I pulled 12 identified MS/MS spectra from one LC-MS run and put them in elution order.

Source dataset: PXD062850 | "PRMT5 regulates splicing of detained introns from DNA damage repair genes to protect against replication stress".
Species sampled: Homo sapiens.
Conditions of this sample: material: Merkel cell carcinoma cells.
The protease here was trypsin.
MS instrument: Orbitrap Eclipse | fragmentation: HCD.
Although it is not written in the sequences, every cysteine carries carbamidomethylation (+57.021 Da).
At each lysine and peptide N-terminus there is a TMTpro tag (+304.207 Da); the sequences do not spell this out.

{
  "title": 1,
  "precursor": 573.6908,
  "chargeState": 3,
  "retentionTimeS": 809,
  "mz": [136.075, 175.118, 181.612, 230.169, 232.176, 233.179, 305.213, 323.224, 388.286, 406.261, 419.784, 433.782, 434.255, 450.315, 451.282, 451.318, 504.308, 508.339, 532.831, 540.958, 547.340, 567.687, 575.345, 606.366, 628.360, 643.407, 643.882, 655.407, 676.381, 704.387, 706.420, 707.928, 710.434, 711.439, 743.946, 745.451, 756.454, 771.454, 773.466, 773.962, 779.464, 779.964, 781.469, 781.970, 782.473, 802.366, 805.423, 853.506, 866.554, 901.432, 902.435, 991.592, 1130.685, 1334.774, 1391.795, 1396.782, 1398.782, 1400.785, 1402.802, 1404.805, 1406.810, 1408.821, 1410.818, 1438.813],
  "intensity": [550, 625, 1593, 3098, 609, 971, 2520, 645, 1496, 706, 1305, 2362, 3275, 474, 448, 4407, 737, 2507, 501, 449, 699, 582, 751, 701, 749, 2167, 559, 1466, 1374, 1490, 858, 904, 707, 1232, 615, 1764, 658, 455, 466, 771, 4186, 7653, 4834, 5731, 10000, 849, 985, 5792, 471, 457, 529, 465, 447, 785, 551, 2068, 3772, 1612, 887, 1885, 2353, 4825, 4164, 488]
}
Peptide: EKPTFGK
P(correct): 99%
Also possible: none close
Modifications: only the fixed ones; Cleavages seen: 6 of 6
Peak labels:
305.213: cleaved tag
406.261: a1
433.782: b2(2+)
434.255: b1
451.318: y1
508.339: y2
532.831: b4(2+)
567.687: p-H2O(3+)
606.366: b5(2+)
643.407: y6(2+)
655.407: y3
756.454: y4
853.506: y5
866.554: b2

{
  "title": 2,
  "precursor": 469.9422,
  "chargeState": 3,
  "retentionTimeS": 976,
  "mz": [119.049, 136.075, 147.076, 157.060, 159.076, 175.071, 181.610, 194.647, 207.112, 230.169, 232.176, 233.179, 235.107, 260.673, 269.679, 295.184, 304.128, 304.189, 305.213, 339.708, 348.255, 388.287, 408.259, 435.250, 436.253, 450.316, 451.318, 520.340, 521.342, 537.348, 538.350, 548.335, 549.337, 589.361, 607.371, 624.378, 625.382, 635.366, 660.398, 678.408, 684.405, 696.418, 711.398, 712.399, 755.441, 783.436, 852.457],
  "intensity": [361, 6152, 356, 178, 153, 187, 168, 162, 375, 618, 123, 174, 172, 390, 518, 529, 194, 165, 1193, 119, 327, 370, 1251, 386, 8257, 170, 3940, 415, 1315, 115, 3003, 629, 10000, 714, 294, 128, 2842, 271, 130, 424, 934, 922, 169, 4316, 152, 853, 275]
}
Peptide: MIYASSK
P(correct): 99%
Also possible: none close
Modifications: only the fixed ones; Cleavages seen: 6 of 6
Peak labels:
136.075: imm(Y)
147.076: internal SS-CO
157.060: internal SS-H2O
159.076: internal AS
175.071: internal SS
207.112: internal YA-CO
235.107: internal YA
260.673: y2-H2O(2+)
269.679: y2(2+)
304.189: y3-H2O(2+)
305.213: cleaved tag
339.708: y4-H2O(2+)
408.259: a1
436.253: b1
451.318: y1
520.340: y2-H2O
521.342: a2
538.350: y2
549.337: b2
607.371: y3-H2O
625.382: y3
678.408: y4-H2O
684.405: a3
696.418: y4
712.399: b3
755.441: a4
783.436: b4
852.457: b5-H2O

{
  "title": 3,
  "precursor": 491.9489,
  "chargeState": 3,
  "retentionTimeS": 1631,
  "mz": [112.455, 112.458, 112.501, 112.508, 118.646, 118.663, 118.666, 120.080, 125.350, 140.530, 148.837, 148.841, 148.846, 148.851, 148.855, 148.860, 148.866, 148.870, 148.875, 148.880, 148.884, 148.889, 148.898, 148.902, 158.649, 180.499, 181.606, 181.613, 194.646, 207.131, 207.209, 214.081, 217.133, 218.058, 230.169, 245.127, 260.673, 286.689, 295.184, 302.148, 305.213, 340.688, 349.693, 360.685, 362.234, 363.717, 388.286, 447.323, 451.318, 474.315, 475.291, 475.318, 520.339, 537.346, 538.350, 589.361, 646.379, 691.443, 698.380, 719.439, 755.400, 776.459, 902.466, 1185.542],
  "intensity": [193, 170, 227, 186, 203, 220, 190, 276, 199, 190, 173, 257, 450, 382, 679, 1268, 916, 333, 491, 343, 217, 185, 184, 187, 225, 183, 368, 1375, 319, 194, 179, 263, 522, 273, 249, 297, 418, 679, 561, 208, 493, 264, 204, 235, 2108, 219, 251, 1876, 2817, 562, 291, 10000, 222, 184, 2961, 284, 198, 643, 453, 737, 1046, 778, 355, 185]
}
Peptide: GLPFGCSK
P(correct): 99%
Also possible: none close
Modifications: only the fixed ones; Cleavages seen: 7 of 7
Peak labels:
120.080: imm(F)
217.133: internal PF-CO
218.058: internal GC
245.127: internal PF
260.673: y2-H2O(2+)
302.148: internal PFG
305.213: cleaved tag
340.688: y3-H2O(2+)
349.693: y3(2+)
362.234: b1
447.323: a2
451.318: y1
475.318: b2
520.339: y2-H2O
538.350: y2
691.443: a4
698.380: y3
719.439: b4
755.400: y4
776.459: b5
902.466: y5

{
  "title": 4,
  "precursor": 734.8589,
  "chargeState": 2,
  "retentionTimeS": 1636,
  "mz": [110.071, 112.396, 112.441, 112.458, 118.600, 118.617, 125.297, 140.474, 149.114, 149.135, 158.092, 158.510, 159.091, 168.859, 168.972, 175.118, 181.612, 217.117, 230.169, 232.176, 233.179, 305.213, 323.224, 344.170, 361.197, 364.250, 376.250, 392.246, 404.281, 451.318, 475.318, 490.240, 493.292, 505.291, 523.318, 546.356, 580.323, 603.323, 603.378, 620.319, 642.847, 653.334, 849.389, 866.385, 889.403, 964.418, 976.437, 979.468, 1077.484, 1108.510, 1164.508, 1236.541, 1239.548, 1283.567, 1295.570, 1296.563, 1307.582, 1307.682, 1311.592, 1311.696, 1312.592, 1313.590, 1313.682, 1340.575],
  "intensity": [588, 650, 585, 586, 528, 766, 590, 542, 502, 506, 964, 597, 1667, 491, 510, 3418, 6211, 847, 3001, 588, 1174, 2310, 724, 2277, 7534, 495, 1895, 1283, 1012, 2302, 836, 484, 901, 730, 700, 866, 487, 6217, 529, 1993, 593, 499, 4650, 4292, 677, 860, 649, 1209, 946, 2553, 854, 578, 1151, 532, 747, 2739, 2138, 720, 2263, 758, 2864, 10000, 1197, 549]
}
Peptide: AEDMDLEWR
P(correct): 90%
Also possible: none close
Modifications: only the fixed ones; Cleavages seen: 7 of 8
Peak labels:
158.092: y1-NH3
159.091: imm(W)
175.118: y1
305.213: cleaved tag
344.170: y2-NH3
361.197: y2
376.250: b1
490.240: y3
505.291: b2
603.323: y4
620.319: b3
849.389: y6
866.385: b5
964.418: y7
979.468: b6
1108.510: b7

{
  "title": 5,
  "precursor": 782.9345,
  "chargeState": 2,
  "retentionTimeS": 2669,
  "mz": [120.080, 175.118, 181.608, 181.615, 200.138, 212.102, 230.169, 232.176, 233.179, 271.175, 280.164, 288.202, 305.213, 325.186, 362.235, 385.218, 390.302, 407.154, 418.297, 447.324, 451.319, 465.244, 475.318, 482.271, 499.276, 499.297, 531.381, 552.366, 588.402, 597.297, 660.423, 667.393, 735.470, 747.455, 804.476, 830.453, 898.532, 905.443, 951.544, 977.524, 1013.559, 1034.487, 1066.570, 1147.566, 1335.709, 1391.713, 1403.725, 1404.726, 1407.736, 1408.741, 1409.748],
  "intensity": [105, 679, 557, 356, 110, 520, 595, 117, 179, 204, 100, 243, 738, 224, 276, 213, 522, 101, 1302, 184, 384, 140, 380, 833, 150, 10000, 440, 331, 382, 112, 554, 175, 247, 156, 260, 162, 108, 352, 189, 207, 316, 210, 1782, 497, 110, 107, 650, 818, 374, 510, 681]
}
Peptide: LLESGFDPNIR
P(correct): 99%
Also possible: none close
Modifications: only the fixed ones; Cleavages seen: 9 of 10
Peak labels:
120.080: imm(F)
175.118: y1
212.102: internal PN
271.175: y2-NH3
288.202: y2
305.213: cleaved tag
325.186: internal PNI
385.218: y3-NH3
390.302: a1
407.154: internal SGFD
418.297: b1
482.271: y4-NH3
499.297: y4
531.381: b2
597.297: y5-NH3
660.423: b3
747.455: b4
804.476: b5
905.443: y8
951.544: b6
1034.487: y9
1066.570: b7
1147.566: y10

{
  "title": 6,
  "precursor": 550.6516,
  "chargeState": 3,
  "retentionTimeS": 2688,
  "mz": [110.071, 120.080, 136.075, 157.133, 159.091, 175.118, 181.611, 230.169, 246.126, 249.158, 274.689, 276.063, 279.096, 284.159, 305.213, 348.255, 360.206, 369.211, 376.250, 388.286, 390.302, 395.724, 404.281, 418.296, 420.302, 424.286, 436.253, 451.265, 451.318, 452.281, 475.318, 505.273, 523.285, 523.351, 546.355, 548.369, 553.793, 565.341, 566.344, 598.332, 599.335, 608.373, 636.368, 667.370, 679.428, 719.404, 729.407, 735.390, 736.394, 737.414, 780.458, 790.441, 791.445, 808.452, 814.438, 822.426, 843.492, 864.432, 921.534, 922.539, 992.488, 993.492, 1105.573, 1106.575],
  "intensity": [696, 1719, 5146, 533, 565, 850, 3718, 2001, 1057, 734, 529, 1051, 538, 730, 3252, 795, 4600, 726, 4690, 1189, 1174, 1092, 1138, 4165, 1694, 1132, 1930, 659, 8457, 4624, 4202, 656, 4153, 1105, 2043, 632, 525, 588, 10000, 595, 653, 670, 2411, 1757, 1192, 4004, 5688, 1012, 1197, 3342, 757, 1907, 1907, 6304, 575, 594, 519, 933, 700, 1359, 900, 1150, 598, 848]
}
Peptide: MSLTAIYDK
P(correct): 99%
Also possible: none close
Modifications: only the fixed ones; Cleavages seen: 8 of 8
Peak labels:
136.075: imm(Y)
279.096: internal YD
305.213: cleaved tag
436.253: b1
451.318: y1
505.273: b2-H2O
523.285: b2
566.344: y2
599.335: y8-NH3(2+)
608.373: a3
636.368: b3
719.404: b4-H2O
729.407: y3
737.414: b4
780.458: a5
790.441: b5-H2O
791.445: b5-H2O 13C
808.452: b5
921.534: b6

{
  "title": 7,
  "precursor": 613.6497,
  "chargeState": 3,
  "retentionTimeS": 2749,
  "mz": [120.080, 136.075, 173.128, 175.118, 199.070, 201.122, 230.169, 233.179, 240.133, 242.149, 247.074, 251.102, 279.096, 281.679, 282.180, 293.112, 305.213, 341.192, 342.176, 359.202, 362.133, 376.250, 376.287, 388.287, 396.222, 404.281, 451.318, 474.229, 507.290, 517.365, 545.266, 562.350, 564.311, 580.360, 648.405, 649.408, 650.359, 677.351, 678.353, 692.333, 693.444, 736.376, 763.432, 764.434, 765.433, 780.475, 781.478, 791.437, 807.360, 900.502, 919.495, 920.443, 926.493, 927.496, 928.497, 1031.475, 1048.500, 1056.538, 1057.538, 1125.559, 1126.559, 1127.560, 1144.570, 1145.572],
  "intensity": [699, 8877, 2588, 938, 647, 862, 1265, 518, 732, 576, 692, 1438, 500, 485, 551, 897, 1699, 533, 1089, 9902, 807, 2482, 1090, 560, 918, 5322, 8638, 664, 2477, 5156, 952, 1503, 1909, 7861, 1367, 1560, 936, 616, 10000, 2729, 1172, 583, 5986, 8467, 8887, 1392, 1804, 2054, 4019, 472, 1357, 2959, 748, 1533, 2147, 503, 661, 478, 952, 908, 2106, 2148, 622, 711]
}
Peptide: AMGNLQIDFADPSR
P(correct): 99%
Also possible: none close
Modifications: only the fixed ones; Cleavages seen: 12 of 13
Peak labels:
120.080: imm(F)
175.118: y1
305.213: cleaved tag
341.192: y3-H2O
342.176: y3-NH3
359.202: y3
376.250: b1
474.229: y4
507.290: b2
545.266: y5
564.311: b3
650.359: a4
678.353: b4
692.333: y6
791.437: b5
807.360: y7
919.495: b6
920.443: y8
1031.475: y9-NH3
1048.500: y9

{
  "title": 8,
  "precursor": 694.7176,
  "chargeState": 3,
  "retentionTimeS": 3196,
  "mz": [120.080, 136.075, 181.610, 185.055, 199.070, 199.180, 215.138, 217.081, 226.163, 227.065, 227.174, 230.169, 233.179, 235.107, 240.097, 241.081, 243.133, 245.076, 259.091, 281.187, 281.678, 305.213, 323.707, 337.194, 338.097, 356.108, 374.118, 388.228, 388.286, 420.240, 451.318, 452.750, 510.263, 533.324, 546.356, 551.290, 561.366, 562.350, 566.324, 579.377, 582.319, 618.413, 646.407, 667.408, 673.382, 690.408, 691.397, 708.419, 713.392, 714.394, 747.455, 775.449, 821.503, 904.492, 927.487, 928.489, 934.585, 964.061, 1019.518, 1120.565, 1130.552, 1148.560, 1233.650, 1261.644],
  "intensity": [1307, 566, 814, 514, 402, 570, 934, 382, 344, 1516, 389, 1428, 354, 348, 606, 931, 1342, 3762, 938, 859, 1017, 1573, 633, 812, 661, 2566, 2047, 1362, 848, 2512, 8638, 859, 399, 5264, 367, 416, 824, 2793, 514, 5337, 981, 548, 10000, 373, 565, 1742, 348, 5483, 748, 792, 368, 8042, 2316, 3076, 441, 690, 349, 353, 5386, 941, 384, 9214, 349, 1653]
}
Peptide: DLLEEDELLEQK
P(correct): 99%
Also possible: none close
Modifications: only the fixed ones; Cleavages seen: 11 of 11
Peak labels:
199.180: internal LL-CO
215.138: internal LE-CO
217.081: internal ED-CO
226.163: y1(2+)
227.065: internal ED-H2O
227.174: internal LL
241.081: internal EE-H2O
243.133: internal LE
245.076: internal ED
259.091: internal EE
281.678: y2-NH3(2+)
305.213: cleaved tag
356.108: internal EED-H2O
374.118: internal EED
420.240: b1
451.318: y1
533.324: b2
561.366: y2-H2O
562.350: y2-NH3
579.377: y2
618.413: a3
646.407: b3
690.408: y3-H2O
691.397: y3-NH3
708.419: y3
747.455: a4
775.449: b4
821.503: y4
904.492: b5
934.585: y5
1019.518: b6
1120.565: a7
1130.552: b7-H2O
1148.560: b7
1233.650: a8
1261.644: b8

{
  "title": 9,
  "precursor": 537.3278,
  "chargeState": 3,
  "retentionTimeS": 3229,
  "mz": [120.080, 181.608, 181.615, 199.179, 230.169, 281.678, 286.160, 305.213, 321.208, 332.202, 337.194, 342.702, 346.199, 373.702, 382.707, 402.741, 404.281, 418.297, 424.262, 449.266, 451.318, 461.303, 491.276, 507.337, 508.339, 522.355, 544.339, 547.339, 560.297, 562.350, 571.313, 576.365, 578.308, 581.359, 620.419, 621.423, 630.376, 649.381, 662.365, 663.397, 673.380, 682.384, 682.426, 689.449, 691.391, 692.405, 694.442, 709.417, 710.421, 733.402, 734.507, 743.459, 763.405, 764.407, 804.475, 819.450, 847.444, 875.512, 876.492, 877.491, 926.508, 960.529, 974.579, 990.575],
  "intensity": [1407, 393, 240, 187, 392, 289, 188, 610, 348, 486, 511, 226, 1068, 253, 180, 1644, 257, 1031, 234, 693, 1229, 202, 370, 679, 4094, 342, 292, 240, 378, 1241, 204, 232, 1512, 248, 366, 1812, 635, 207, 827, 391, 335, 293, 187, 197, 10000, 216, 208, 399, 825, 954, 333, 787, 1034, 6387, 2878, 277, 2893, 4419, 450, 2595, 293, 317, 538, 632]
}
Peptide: SDALQLGLGK
P(correct): 98%
Also possible: none close
Modifications: only the fixed ones; Cleavages seen: 6 of 9
Peak labels:
305.213: cleaved tag
451.318: y1
508.339: y2
560.297: b3-H2O
578.308: b3
621.423: y3
663.397: a4
673.380: b4-H2O
691.391: b4
819.450: b5

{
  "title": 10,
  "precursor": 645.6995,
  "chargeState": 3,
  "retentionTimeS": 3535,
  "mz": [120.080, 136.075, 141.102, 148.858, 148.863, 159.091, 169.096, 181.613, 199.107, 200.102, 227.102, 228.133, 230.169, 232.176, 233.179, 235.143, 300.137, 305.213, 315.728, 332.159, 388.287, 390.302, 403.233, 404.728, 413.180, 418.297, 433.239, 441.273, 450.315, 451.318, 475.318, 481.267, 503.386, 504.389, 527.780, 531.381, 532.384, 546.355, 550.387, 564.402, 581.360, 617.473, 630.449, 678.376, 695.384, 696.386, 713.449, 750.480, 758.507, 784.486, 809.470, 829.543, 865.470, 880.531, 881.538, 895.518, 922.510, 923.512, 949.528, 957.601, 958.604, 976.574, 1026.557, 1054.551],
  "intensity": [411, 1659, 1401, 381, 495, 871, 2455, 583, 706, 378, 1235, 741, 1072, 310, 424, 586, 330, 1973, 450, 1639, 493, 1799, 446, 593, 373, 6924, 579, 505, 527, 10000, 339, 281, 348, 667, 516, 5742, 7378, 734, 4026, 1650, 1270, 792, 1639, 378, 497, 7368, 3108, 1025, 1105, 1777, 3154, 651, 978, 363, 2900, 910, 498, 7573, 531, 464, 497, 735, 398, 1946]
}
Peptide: LYDLNMPAYVK
P(correct): 99%
Also possible: none close
Modifications: only the fixed ones; Cleavages seen: 10 of 10
Peak labels:
136.075: imm(Y)
141.102: internal PA-CO
169.096: internal PA
228.133: internal LN
300.137: internal MPA
305.213: cleaved tag
332.159: internal PAY
390.302: a1
418.297: b1
441.273: y5(2+)
451.318: y1
550.387: y2
581.360: b2
678.376: b3-H2O
696.386: b3
713.449: y3
784.486: y4
809.470: b4
881.538: y5
895.518: a5
923.512: b5
1026.557: a6
1054.551: b6
Probable second peptide in the scan: IIVQAQPEWLK, charge 3, m/z 645.06; its peaks: b2 531.381, y2 564.402, b3 630.449, y3 750.480, b4 758.507, b5 829.543, b6 957.601, y5 976.574

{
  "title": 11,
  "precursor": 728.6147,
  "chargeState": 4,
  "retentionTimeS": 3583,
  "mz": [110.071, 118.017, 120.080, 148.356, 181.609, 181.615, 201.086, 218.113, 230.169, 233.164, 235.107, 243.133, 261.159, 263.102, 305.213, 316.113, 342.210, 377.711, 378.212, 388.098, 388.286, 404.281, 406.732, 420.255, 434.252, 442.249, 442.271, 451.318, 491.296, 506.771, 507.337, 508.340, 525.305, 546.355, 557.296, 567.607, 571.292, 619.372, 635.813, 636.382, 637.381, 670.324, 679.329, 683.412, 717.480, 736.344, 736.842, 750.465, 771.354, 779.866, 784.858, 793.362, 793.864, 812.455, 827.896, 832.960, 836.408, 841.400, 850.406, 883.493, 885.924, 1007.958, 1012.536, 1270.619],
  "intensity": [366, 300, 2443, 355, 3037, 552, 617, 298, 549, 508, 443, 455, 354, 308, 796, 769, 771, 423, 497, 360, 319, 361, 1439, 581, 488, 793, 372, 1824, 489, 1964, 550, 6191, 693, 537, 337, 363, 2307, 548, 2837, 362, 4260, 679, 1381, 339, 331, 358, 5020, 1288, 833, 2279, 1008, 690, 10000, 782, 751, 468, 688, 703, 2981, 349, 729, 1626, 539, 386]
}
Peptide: VAAHEAEEESDNIAEDFLEGK
P(correct): 99%
Also possible: none close
Modifications: only the fixed ones; Cleavages seen: 18 of 20
Peak labels:
110.071: imm(H)
120.080: imm(F)
201.086: internal EA
233.164: internal FL-CO
235.107: internal DF-CO
243.133: internal LE
261.159: internal FL
263.102: internal DF
305.213: cleaved tag
316.113: internal AED
342.210: b4(2+)
404.281: b1
406.732: b5(2+)
442.249: b6(2+)
451.318: y1
506.771: b7(2+)
508.340: y2
546.355: b3
571.292: b8(2+)
619.372: y3-H2O
635.813: b9(2+)
637.381: y3
670.324: b10-H2O(2+)
679.329: b10(2+)
683.412: b4
736.842: b11(2+)
750.465: y4
784.858: b12-H2O(2+)
793.864: b12(2+)
812.455: b5
841.400: b13-H2O(2+)
850.406: b13(2+)
883.493: b6
885.924: b14(2+)
1007.958: b16(2+)
1012.536: b7
1270.619: b9

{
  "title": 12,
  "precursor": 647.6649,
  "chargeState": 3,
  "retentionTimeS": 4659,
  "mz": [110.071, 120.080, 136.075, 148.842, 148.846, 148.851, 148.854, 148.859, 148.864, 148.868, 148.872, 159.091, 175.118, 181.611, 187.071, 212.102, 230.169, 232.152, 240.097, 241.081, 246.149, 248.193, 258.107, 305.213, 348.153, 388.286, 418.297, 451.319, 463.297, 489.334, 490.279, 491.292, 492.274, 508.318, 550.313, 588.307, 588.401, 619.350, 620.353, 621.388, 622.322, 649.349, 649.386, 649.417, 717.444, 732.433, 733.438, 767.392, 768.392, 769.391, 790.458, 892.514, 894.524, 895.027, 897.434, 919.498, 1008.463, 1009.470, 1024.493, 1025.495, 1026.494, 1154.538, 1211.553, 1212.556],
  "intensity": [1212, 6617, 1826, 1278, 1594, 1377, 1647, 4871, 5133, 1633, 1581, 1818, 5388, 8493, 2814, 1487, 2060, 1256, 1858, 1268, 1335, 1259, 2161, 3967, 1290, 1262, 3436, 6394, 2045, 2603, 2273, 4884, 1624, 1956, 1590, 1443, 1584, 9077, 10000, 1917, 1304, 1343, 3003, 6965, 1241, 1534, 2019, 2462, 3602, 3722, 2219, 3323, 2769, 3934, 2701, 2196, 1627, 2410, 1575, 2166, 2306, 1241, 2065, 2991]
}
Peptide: WQIGEQEFEALMR
P(correct): 90%
Also possible: none close
Modifications: only the fixed ones; Cleavages seen: 5 of 12
Peak labels:
120.080: imm(F)
159.091: imm(W)
175.118: y1
305.213: cleaved tag
463.297: a1
490.279: y4
491.292: b1
619.350: b2
732.433: b3